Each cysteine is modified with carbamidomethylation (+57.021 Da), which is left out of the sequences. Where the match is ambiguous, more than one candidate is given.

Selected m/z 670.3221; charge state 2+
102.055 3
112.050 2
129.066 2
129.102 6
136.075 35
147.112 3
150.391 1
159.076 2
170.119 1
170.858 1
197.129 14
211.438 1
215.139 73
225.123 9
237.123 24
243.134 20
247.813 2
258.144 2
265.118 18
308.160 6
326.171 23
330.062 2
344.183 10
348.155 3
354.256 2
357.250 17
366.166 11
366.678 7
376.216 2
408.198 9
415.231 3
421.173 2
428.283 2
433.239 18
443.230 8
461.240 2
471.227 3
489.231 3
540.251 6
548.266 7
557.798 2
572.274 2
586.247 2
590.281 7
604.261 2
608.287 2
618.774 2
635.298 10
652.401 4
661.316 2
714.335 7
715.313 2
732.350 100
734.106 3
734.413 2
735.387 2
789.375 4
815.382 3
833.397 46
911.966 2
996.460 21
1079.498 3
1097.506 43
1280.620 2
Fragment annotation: a1 (102.055), y1-H2O (129.102), immonium Y (136.075), y1 (147.112), internal GT (159.076), a2 (215.139), b2-H2O (225.123), internal TY-CO (237.123), b2 (243.134), y2-NH3 (258.144), internal TY (265.118), b3-H2O (326.171), b3 (344.183), internal TYT-H2O (348.155), internal TYT (366.166), y7^2 (366.678), y3 (376.216), y8-H2O^2 (408.198), y4-H2O (415.231), y4 (433.239), b4-H2O (489.231), y10-H2O^2 (540.251), y5 (548.266), internal PSDGTQ (586.247), b5-H2O (590.281), b5 (608.287), y6 (635.298), precursor-H2O^2 (661.316), y7-H2O (714.335), y7 (732.350), y8-H2O (815.382), y8 (833.397), y9 (996.460), y10-H2O (1079.498), y10 (1097.506)
Sequences that fit:
1. EITYTPSDGTQK (high)
PTMs: none
Formula: C57H90N14O23
Calculated monoisotopic mass: 1338.6303 Da
Precursor mass error: -0.5 ppm
Matched intensity: 85%
Backbone bonds with an ion: 9 of 11
Protein: Isocitrate dehydrogenase [NADP] cytoplasmic (IDH1, O75874)
Protein's organism: Homo sapiens
Precursor neutral mass: 1338.630 Da

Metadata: Organism(s): Homo sapiens. Tandem mass spectra were obtained by HCD.